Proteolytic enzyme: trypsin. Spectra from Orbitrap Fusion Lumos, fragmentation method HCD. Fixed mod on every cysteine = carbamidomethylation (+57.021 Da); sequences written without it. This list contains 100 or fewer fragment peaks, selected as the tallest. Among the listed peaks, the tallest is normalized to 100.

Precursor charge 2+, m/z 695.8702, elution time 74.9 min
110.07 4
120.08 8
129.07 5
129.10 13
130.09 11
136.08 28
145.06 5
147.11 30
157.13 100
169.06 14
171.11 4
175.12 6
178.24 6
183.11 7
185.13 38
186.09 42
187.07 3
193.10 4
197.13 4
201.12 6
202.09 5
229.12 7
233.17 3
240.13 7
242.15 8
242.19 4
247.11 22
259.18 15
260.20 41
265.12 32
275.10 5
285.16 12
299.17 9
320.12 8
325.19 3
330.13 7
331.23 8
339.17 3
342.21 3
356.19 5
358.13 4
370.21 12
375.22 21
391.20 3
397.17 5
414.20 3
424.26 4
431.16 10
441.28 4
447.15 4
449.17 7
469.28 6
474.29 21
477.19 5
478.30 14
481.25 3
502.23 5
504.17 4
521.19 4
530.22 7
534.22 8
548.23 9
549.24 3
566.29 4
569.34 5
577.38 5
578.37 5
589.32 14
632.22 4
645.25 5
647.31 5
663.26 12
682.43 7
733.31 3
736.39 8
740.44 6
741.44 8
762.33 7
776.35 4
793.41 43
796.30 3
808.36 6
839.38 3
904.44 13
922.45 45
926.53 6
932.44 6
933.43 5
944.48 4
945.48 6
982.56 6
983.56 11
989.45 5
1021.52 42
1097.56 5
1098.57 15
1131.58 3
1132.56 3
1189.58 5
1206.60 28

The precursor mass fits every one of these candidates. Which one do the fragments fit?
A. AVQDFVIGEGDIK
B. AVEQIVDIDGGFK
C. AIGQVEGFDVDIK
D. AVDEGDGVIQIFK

Answer: C
The b and y ions that match come to 6 for A, 3 for B, 14 for C and 3 for D.

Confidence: 0.90
Ions assigned: 120.08: immonium F | 129.10: y1-H2O+ | 130.09: y1-NH3+ | 147.11: y1+ | 157.13: a2+ | 169.06: int EG-H2O | 171.11: int IG | 185.13: b2+ | 186.09: int GQ | 187.07: int EG | 201.12: int VE-CO | 229.12: int VE | 242.15: b3+ | 242.19: y2-H2O+ | 260.20: y2+ | 285.16: int GQV | 299.17: int IGQ | 320.12: int GFD | 330.13: int DVD | 342.21: a4+ | 370.21: b4+ | 375.22: y3+ | 414.20: int GQVE | 441.28: a5+ | 449.17: int EGFD | 469.28: b5+ | 474.29: y4+ | 566.29: y10-H2O++ | 589.32: y5+ | 736.39: y6+ | 793.41: y7+ | 904.44: y8-H2O+ | 922.45: y8+ | 1021.52: y9+ | 1132.56: y10-NH3+ | 1189.58: y11-NH3+ | 1206.60: y11+